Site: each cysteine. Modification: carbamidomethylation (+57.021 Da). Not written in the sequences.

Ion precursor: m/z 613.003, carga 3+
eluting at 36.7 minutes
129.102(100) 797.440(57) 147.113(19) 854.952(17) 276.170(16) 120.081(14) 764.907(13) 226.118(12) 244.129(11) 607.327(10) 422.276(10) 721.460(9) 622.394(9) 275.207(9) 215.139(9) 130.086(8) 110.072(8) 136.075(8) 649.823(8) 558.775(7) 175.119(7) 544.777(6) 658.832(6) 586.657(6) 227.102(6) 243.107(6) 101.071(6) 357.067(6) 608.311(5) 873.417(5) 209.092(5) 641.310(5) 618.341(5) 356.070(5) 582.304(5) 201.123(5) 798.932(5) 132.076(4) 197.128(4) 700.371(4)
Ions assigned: y1 147.113, y2 275.207, y3 422.276, y5 622.394, y6 721.460, y15²⁺ 797.440, y16²⁺ 854.952, b2 244.129, b11²⁺ 558.775, b12²⁺ 608.311, b13²⁺ 658.832, y1-H2O 129.102, y1-NH3 130.086, b2-H2O 226.118, b2-NH3 227.102, b13-H2O²⁺ 649.823, parent-NH3³⁺ 607.327, int VT 201.123, int FK 276.170, imm. F 120.081, imm. Y 136.075
Interpretation: KDPDRGYGAGVVTVFKK (confident, 99%)
PTMs: none
Theoretical neutral mass: 1835.9894 Da
Explained intensity: 75%
Bond coverage: 8 of 16
Source protein: ADP-ribosylhydrolase ARH3 (ADPRS, Q9NX46)
Residues: 110-126
Measured neutral mass: 1835.987 Da

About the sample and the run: Taxon: Homo sapiens. Sample conditions: material: ejaculated spermatozoa. Digestion of the proteins employed trypsin. Fragmentation was carried out by HCD.